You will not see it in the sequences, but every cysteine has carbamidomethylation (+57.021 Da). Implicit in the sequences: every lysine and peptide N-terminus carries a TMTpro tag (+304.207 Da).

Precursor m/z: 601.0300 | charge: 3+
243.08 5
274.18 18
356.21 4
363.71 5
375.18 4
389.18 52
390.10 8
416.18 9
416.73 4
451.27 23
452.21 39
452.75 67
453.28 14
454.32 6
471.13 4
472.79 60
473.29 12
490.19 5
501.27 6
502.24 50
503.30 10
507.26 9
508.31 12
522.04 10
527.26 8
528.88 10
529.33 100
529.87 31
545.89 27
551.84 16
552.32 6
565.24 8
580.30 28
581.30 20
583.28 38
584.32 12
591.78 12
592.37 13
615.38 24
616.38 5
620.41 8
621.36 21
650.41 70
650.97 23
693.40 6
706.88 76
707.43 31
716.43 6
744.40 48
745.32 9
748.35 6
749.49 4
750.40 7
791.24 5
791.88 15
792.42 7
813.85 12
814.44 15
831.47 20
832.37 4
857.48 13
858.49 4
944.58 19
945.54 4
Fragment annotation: {"y2": 274.18, "y6-H2O++": 363.71, "y3": 389.18, "y3 13C": 390.10, "b6++": 472.79, "b2": 490.19, "y4": 502.24, "y4 13C": 503.30, "b7++": 529.33, "y5": 615.38, "y5 13C": 616.38, "b9++": 650.41, "b10++": 706.88, "b4": 716.43, "y6": 744.40, "y6 13C": 745.32, "b12++": 813.85, "b5": 831.47, "b5 13C": 832.37, "y7": 857.48, "y7 13C": 858.49, "b6": 944.58, "b6 13C": 945.54}
Peptide call: QGLIDLLELIDVR (confidence 99%)
Mods: only the fixed ones
Formula: C75[13C]7H142N18[15N]2O24
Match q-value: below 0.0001
From protein: Transcriptional regulator, GntR family (KY5_5611c, A0A291QG00)
Protein's organism: Streptomyces formicae
Neutral mass: 1800.068 Da

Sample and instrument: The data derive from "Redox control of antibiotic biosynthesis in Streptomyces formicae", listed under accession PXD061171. organism=Streptomyces formicae. The sample: material: whole-cell biomass; medium: SFM agar; time: 5 days growth. The proteins underwent trypsin digestion. Fragment spectra were generated by CID and measured on Orbitrap Eclipse. Fragment m/z values are accurate only to about 0.5.